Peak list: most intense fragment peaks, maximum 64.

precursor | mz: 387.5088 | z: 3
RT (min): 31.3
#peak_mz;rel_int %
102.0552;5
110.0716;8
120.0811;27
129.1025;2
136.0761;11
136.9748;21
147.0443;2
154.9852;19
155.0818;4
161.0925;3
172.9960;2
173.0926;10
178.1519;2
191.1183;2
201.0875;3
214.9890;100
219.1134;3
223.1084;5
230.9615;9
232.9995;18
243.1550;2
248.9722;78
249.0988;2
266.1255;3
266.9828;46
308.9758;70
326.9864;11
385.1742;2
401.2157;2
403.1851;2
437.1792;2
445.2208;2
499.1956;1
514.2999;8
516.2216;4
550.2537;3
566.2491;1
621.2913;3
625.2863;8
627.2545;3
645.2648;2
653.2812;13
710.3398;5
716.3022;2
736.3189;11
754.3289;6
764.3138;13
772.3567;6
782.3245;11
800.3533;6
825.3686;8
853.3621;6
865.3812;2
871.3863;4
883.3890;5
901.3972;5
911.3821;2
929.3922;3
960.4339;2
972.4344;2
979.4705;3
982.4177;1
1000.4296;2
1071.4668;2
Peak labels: [(161.0925, "y2"), (445.2208, "y4"), (710.3398, "y6"), (960.4339, "y8"), (201.0875, "b2"), (716.3022, "b6"), (853.3621, "b7"), (1000.4296, "b8"), (1071.4668, "b9"), (982.4177, "b8-H2O"), (173.0926, "a2"), (825.3686, "a7"), (972.4344, "a8"), (102.0552, "immonium E"), (110.0716, "immonium H"), (120.0811, "immonium F"), (136.0761, "immonium Y")]
Best hit: AESYHQHFAA - 90%
Modifications: none | Chemical formula: C52H69N15O16 | Error: -0.1 ppm | Matched intensity: 16% | Bonds covered: 6 of 9 | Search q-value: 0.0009 | Protein match: Tumor necrosis factor alpha-induced protein 2 (TNFAIP2, Q03169) | Protein positions: 250-259 | Species: Homo sapiens

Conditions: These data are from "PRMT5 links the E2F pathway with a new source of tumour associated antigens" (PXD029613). The sample derives from Homo sapiens. The samples were not digested with a protease. The instrument in this experiment was Orbitrap Fusion Lumos.